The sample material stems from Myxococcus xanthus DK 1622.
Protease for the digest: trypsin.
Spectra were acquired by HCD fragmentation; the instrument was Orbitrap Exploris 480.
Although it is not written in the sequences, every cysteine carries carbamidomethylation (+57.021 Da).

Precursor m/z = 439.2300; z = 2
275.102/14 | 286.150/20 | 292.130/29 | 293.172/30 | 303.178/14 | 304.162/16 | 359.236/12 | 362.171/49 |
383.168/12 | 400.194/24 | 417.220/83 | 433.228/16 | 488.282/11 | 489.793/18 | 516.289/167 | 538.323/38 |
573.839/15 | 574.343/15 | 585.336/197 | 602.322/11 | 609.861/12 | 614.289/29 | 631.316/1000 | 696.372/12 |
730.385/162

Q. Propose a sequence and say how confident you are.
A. FVDVNQR (confidence 99%)

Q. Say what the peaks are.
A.
- 286.150: y2-NH3
- 303.178: y2
- 362.171: b3
- 400.194: y3-NH3
- 417.220: y3
- 516.289: y4
- 614.289: y5-NH3
- 631.316: y5
- 730.385: y6

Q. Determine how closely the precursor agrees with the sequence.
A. Computed m/z 439.2300, giving +0.1 ppm error.

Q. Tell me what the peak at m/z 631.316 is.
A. m/z 631.316 = y5; the last 5 residues (DVNQR), charge 1+.

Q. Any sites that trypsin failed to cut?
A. None present.

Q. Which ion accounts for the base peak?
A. The peak at m/z 631.316 comes from y5, that is, the last 5 residues (DVNQR), charge 1+.